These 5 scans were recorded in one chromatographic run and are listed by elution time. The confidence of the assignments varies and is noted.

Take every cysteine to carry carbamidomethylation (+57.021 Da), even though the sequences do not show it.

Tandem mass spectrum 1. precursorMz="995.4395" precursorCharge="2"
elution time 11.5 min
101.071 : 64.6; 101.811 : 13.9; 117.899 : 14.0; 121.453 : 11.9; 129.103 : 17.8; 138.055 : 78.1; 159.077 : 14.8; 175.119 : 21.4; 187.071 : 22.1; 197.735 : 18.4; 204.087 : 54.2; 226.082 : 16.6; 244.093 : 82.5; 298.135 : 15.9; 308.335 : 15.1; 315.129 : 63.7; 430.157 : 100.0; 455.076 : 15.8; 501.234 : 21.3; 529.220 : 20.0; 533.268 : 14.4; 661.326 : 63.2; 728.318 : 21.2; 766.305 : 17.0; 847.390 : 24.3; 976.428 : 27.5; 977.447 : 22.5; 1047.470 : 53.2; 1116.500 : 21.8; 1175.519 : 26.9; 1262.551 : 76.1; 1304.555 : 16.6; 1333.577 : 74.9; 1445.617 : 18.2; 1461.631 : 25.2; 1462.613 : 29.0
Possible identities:
1. DAQDVQASQAEADQQQ(deam)TR (50%)
2. DAQDVQASQAEADQQ(deam)QTR (45%)
3. DAQDVQASQAEADQ(deam)QQTR (5%)
The site of the modification is ambiguous.
What each peak is (best match): 175.119 y1; 533.268 y4; 661.326 y5; 847.390 y7; 976.428 y8; 1047.470 y9; 1175.519 y10; 1262.551 y11; 1333.577 y12; 1461.631 y13; 187.071 b2; 315.129 b3; 430.157 b4; 529.220 b5; 728.318 b7; 159.077 a2; 244.093 internal QD; 101.071 imm Q

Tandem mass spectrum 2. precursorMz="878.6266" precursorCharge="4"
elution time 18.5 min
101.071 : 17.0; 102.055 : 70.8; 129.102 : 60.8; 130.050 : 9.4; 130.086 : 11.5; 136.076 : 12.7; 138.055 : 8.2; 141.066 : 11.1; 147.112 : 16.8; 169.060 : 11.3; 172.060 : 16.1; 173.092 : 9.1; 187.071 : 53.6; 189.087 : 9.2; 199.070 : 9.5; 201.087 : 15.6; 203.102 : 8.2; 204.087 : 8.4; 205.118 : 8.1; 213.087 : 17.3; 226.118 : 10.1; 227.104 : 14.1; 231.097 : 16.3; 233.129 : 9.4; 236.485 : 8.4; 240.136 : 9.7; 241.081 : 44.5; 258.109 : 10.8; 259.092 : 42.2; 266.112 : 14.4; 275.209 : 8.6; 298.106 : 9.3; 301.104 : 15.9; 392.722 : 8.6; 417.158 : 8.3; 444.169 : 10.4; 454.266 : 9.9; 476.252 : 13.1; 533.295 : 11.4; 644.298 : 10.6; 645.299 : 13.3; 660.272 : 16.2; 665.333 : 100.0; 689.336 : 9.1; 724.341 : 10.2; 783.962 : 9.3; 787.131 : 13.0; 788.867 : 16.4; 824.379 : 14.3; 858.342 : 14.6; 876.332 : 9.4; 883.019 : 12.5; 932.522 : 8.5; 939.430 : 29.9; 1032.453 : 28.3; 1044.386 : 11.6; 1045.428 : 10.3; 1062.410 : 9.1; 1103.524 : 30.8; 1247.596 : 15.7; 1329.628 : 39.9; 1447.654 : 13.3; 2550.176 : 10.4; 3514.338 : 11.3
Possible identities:
1. EGSSEKEEGEQEEGETEAEAEGEEAEAKEEKK (90%)
What each peak is: 147.112 y1; 275.209 y2; 533.295 y4; 932.522 y8; 1247.596 y11; 724.341 y13++; 788.867 y14++; 824.379 y15++; 939.430 y17++; 1032.453 y19++; 187.071 b2; 1062.410 b10; 660.272 b12++; 129.102 y1-H2O; 130.086 y1-NH3; 169.060 b2-H2O; 858.342 b8-H2O; 102.055 a1; 258.109 internal AEG; 417.158 internal EGET; 444.169 internal EGEQ; 101.071 imm Q

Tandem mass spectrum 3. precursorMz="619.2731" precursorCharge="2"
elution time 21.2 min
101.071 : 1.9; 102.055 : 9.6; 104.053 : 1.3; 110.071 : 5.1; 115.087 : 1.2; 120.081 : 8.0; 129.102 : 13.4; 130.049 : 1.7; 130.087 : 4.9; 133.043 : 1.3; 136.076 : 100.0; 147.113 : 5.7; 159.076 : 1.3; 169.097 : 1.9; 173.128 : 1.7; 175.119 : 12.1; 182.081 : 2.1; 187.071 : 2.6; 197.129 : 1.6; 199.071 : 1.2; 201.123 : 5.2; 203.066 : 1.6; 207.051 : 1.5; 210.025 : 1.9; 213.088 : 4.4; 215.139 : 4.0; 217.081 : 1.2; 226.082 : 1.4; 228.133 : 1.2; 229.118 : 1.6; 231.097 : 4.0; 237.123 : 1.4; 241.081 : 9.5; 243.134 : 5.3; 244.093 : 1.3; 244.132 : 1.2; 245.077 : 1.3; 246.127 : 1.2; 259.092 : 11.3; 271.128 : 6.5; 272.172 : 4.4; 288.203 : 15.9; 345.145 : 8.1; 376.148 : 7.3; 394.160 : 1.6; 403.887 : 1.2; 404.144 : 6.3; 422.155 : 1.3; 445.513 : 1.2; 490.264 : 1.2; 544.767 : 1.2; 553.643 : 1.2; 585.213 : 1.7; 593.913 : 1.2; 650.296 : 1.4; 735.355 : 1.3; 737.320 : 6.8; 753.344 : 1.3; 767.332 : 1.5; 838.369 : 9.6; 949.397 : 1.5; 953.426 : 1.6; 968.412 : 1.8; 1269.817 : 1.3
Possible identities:
1. (ac)-DLETSCSDIR (99%)
What each peak is: 175.119 y1; 288.203 y2; 490.264 y4; 650.296 y5; 737.320 y6; 838.369 y7; 271.128 b2; 949.397 y8-H2O; 130.049 a1; 243.134 a2; 102.055 imm E; 133.043 imm C(cam)

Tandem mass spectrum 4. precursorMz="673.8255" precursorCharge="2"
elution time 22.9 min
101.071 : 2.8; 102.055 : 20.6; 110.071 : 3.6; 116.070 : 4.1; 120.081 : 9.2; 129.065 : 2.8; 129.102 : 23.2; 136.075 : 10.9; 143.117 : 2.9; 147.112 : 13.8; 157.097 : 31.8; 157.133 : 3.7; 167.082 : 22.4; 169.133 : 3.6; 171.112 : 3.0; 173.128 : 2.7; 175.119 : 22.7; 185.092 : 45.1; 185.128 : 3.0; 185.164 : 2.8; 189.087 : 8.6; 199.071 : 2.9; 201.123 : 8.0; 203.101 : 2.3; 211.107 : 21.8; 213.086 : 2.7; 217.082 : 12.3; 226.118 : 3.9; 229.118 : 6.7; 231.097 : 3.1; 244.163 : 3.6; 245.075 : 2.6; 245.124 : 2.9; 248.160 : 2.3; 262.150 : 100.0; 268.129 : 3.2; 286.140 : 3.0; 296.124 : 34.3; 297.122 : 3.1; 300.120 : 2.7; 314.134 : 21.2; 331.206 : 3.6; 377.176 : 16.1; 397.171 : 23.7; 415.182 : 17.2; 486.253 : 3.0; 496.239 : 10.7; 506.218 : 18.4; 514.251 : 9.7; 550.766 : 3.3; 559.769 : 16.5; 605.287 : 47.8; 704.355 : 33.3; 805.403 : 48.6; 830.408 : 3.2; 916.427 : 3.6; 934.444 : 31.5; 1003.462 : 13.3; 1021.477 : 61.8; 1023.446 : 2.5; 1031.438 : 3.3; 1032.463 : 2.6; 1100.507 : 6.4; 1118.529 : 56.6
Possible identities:
1. (ac)-SVPSETVVEDSR (99%)
What each peak is: 175.119 y1; 262.150 y2; 377.176 y3; 506.218 y4; 605.287 y5; 704.355 y6; 805.403 y7; 934.444 y8; 1021.477 y9; 1118.529 y10; 559.769 y10++; 229.118 b2; 245.124 y2-NH3; 916.427 y8-H2O; 1003.462 y9-H2O; 550.766 y10-H2O++; 211.107 b2-H2O; 102.055 a1; 201.123 a2; 157.097 internal PS-CO; 167.082 internal PS-H2O; 185.092 internal PS; 189.087 internal SE-CO; 199.071 internal SE-H2O; 203.101 internal ET-CO; 213.086 internal ET-H2O; 217.082 internal SE; 231.097 internal ET; 245.075 internal ED; 296.124 internal PSE-H2O; 314.134 internal PSE; 415.182 internal PSET; 514.251 internal PSETV

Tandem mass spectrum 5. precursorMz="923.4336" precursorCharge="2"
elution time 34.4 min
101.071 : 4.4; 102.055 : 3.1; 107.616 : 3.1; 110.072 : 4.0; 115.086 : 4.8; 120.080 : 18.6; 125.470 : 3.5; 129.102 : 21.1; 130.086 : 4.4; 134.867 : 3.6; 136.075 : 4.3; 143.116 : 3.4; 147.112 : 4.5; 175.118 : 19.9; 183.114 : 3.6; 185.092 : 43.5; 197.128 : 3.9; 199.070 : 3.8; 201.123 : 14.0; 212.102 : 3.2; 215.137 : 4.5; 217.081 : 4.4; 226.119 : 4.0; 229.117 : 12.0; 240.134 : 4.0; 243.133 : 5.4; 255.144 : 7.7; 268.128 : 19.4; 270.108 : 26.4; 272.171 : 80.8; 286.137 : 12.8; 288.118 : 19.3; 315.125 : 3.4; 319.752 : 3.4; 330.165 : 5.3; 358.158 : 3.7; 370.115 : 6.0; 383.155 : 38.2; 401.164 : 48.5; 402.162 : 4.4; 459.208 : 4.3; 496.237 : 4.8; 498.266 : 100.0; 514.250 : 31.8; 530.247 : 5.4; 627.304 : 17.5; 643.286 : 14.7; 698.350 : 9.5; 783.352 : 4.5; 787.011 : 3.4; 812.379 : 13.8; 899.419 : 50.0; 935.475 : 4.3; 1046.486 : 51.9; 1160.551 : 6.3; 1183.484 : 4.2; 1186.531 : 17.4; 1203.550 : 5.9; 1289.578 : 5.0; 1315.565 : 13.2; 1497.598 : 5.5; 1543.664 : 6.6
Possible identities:
1. (carb)-AATDLERFSNAEPEPR (90%)
What each peak is: 175.118 y1; 272.171 y2; 498.266 y4; 627.304 y5; 698.350 y6; 899.419 y8; 1046.486 y9; 402.162 b4; 255.144 y2-NH3; 199.070 internal TD-H2O; 201.123 internal DL-CO; 215.137 internal LE-CO; 217.081 internal TD; 229.117 internal DL; 243.133 internal LE; 270.108 internal ATD-H2O; 288.118 internal ATD; 330.165 internal TDL; 358.158 internal DLE; 459.208 internal TDLE; 102.055 imm E; 120.080 imm F

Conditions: The analysed material came from Homo sapiens. Post-mortem brain tissue from a person with dementia was separated by ultracentrifugation into soluble and aggregated (amyloidal plaque) protein fractions to profile their proteomes and protein deamidation. Tryptic peptides of each preparation were fractionated by ERLIC and each fraction analysed by LC-MS/MS. Recorded for this sample: run type: fraction series; material: post-mortem brain tissue; clinical group: dementia; fraction: ERLIC fraction 18. Protease: trypsin. How were the ions fragmented? By HCD.